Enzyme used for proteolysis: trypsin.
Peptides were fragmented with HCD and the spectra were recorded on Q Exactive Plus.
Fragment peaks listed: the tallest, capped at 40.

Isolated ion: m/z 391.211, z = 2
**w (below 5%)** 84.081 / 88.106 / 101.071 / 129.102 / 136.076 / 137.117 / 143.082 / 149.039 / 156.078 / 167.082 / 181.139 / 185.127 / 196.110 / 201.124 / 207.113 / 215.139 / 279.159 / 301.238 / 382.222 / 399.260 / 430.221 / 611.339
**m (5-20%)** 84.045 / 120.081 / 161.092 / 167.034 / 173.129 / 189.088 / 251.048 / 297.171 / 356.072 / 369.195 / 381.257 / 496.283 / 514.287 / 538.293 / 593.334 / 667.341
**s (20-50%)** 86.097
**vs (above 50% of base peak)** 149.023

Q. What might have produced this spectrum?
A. TSPDSLR[Label:13C(6)]
How sure: near certain
Close rivals: none in contention

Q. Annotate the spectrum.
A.
86.097	Imm-L/I
161.092	a2
181.139	y1
189.088	b2
297.171	y5++
381.257	y3
496.283	y4
593.334	y5